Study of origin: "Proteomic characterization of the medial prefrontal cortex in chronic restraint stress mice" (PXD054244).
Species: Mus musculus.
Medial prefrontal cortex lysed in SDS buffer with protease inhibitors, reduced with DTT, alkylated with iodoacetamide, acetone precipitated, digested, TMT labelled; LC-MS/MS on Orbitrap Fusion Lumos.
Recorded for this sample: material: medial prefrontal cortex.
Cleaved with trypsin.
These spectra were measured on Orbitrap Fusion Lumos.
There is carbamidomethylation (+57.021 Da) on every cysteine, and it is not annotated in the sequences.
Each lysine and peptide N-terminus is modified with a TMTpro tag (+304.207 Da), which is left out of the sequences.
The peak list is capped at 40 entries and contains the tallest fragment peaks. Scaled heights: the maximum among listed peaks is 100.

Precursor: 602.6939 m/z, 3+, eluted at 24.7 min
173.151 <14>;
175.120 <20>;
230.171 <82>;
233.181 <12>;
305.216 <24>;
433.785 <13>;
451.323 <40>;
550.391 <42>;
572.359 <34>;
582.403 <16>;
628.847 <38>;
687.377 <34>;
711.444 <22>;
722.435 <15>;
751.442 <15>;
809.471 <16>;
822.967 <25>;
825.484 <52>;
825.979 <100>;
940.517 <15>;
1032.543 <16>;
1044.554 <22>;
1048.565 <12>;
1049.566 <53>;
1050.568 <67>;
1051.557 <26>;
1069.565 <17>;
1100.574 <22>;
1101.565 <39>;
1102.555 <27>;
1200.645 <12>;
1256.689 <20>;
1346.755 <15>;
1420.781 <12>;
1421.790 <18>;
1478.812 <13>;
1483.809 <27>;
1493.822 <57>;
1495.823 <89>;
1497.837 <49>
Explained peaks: y1 +K at 451.32; y2 +V at 550.39; y4 +GD at 722.44; y5 +S at 809.47; y6 +M at 940.52; y7 +E at 1069.57; b2++ +KE at 433.79; b6 at 1256.69; b6++ at 628.85; y7-H2O at 1051.56; cleaved tag at 305.22
Top candidate: KEMSGDVK
Match confidence: very high
Monoisotopic mass: 1805.0539 Da; Matched intensity: 21%; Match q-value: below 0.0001; Source protein: Annexin A6 (Anxa6, P14824)